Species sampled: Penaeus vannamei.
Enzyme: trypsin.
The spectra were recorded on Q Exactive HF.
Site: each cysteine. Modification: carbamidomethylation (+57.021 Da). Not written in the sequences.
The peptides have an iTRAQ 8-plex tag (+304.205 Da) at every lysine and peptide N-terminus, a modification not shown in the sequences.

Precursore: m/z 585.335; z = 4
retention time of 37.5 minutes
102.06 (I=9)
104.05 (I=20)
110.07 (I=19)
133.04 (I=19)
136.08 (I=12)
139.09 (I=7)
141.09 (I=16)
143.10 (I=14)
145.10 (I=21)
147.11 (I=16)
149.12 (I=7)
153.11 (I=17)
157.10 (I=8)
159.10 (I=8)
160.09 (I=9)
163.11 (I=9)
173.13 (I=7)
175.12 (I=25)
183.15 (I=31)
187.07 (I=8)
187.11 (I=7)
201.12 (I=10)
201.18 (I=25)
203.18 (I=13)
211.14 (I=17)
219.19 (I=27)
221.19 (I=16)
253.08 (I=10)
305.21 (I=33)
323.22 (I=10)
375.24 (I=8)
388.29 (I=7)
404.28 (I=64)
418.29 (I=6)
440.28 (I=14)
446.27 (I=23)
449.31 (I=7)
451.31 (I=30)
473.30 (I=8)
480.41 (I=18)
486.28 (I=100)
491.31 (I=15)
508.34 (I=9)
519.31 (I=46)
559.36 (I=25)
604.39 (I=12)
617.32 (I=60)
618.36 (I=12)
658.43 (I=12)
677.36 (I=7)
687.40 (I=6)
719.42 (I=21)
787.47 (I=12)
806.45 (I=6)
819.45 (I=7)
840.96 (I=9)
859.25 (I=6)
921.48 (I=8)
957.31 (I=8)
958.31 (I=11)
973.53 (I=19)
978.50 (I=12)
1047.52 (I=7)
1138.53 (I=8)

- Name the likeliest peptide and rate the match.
  VDVSNNKGEEVLATVR [almost certain, 99%]

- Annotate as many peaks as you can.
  [(102.06, "Imm-E"), (175.12, "y1"), (375.24, "y3"), (446.27, "y4"), (491.31, "a2"), (519.31, "b2"), (559.36, "y5"), (658.43, "y6"), (687.40, "b4-18"), (787.47, "y7"), (819.45, "b5"), (840.96, "b10(2+)"), (973.53, "y9")]

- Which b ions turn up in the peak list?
  b2, b5 and b10.

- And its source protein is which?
  Hemocyanin subunit L1 (A0A059TGC6), residues 487 to 502 (other genes whose proteins hold it: 1).